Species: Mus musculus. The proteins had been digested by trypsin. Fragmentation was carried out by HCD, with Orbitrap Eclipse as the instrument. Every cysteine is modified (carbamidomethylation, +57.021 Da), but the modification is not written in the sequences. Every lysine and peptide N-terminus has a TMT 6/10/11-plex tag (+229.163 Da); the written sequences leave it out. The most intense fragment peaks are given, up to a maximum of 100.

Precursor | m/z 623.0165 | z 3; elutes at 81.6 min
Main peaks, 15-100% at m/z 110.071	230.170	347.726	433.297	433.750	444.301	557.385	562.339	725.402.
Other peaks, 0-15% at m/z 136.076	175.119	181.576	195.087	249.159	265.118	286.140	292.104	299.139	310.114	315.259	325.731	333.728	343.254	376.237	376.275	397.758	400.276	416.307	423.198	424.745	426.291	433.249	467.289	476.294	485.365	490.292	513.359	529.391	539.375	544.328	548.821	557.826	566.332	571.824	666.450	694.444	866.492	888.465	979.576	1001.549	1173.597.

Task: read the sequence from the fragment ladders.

Precursor m/z 623.0165, charge 3+, neutral mass 1866.028 Da.

Stepping through the y ions from the C-terminus, beginning from water plus a proton (19.018):
y1 376.275: +357.257 = K(+229.16)
y2 433.297: +57.022 = G
y3 562.339: +129.042 = E
y4 725.402: +163.063 = Y
y5 888.465: +163.063 = Y
y6 1001.549: +113.084 = L/I
y8 1173.597: +172.048 = a gap that may be D + G (this step gives no order)
From the final y ion to the full peptide (MH+): 693.44 = a gap (residues unknown)

b fragments, read from the N-terminus, starting with one proton (1.007):
b1 343.254: +342.247 = L/I with the terminal +229.16
b2 444.301: +101.047 = T
b3 557.385: +113.084 = L/I
b4 694.444: +137.059 = H
b6 866.492: +172.048 = a gap that may be D + G (this step gives no order)
b7 979.576: +113.084 = L/I

That gives LTLH[gap 172.048]LYYEGK; these steps do not settle the rest. Read L as L or I.

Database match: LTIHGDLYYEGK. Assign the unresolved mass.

172.048 Da is GD, whose residues add up to 172.048.
The whole peptide comes to 1866.029 Da, against 1866.028 measured.

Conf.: 99%
Matched peaks:
376.275 → y1
433.297 → y2
562.339 → y3
725.402 → y4
888.465 → y5
1001.549 → y6
1173.597 → y8
343.254 → b1
444.301 → b2
557.385 → b3
694.444 → b4
347.726 → b4^2+
376.237 → b5^2+
866.492 → b6
433.750 → b6^2+
979.576 → b7
490.292 → b7^2+
571.824 → b8^2+
544.328 → y3-H2O
426.291 → b2-H2O
539.375 → b3-H2O
424.745 → b6-H2O^2+
315.259 → a1
416.307 → a2
529.391 → a3
666.450 → a4
195.087 → internal-HG
286.140 → internal-GDL
310.114 → internal-HGD
423.198 → internal-IHGD
110.071 → Imm-H
136.076 → Imm-Y
230.170 → intact tag